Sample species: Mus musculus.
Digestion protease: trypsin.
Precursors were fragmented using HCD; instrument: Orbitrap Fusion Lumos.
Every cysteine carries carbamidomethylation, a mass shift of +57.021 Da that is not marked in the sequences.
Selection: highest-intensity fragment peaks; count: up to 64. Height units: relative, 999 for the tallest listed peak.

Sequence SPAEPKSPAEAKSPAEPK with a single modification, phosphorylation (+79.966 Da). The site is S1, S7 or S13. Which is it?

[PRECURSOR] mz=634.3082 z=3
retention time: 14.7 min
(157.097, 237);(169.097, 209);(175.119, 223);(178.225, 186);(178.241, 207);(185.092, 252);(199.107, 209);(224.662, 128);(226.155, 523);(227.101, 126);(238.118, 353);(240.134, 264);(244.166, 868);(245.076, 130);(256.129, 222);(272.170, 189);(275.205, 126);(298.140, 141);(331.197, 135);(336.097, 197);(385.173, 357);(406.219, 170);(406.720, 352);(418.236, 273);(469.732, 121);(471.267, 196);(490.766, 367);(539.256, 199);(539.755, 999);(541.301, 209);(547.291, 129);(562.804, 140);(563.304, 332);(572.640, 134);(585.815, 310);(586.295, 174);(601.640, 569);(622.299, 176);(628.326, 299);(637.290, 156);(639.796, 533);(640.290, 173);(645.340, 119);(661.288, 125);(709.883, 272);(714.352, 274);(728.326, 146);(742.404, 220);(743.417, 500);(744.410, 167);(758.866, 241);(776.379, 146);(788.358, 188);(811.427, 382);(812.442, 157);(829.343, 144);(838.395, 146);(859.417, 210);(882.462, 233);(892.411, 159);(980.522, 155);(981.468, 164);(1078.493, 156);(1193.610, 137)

Judged by b2 at 185.092, b4 at 385.173 and y14 2+ at 758.866, the fit is to S7 and not to S1. Modification at S7 explains y11 2+ at 562.804 and y6 at 628.326; modification at S13 does not. The modified residue is S7: SPAEPKS[Phospho]PAEAKSPAEPK.

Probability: 99%
Interpreted peaks:
mz,ion
244.17,y2
541.30,y5
628.33,y6
562.80,y11 2+
758.87,y14 2+
185.09,b2
256.13,b3
385.17,b4
637.29,b12 2+
226.16,y2-H2O
1193.61,y12-H3PO4
709.88,y14-H3PO4 2+
238.12,b3-H2O
776.38,b8-H3PO4
157.10,a2
601.64,p-H3PO4 3+
298.14,internal-PAE
336.10,internal-S[Phospho]PA